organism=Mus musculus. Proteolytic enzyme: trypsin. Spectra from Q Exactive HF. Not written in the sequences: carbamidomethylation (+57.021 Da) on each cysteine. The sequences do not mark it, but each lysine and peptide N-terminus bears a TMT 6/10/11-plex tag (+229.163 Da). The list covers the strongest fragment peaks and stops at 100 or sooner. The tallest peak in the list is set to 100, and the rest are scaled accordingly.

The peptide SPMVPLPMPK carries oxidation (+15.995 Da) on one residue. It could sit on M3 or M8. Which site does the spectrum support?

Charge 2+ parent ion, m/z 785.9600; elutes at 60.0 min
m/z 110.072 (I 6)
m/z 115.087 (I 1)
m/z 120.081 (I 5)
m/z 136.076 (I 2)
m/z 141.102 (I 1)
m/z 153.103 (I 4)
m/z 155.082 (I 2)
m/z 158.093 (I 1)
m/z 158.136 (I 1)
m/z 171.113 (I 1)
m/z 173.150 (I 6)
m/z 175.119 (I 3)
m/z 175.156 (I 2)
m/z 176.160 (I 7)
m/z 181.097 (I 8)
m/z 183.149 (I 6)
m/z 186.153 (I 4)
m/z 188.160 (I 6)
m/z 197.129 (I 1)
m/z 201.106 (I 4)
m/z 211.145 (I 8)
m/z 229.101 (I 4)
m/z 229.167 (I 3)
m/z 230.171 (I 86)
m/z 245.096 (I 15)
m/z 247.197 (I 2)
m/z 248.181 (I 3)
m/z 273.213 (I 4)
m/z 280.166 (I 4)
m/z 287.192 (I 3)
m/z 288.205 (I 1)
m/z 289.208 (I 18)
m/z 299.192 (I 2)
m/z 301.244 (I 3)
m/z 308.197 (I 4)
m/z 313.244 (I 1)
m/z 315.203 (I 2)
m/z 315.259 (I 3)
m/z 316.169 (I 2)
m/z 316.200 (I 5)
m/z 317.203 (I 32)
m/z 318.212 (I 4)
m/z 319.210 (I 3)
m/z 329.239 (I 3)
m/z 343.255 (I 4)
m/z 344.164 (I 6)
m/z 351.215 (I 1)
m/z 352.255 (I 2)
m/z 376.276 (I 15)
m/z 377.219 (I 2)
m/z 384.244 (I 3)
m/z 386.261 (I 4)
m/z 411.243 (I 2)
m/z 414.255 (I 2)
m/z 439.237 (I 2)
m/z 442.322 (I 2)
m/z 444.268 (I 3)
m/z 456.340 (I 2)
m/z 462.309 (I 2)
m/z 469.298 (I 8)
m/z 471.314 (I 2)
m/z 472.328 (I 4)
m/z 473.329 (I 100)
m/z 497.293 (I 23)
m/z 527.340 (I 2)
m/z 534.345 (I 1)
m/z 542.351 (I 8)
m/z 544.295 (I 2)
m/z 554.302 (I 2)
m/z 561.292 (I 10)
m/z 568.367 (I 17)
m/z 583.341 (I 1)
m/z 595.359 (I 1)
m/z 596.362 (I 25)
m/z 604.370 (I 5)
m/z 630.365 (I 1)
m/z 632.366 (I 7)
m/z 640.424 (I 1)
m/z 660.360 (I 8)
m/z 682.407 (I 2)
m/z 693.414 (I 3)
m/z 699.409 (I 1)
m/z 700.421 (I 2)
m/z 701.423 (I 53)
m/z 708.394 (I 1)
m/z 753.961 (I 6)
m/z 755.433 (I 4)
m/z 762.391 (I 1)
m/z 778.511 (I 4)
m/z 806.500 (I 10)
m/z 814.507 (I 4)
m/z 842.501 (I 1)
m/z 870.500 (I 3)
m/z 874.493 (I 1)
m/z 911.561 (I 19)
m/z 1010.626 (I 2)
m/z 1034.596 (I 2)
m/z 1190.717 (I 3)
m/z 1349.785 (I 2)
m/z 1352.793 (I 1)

b3 at 561.292, y4 at 701.423 and y6 at 911.561: consistent with M3, not with M8. The site is M3, that is, SPM[Oxidation]VPLPMPK.

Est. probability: 0.99
Labelled peaks:
y2: 473.329
tag ion: 230.171
y4: 701.423
b1: 317.203
b4-CH4SO: 596.362
b3-CH4SO: 497.293
y6: 911.561
a1: 289.208
y1: 376.276
b3: 561.292
b6-CH4SO: 806.500
b4: 660.360
a4: 632.366
prec-CH4SO 2+: 753.961
int PM[Oxidation]V: 344.164
y3: 604.370
int PLP: 308.197
y5: 814.507
a2: 386.261
y9-CH4SO: 1190.717
b6: 870.500
b5-CH4SO: 693.414
int PLPM: 439.237
b8-CH4SO: 1034.596
y7: 1010.626
b2: 414.255
int PM[Oxidation]VPL: 554.302
a6: 842.501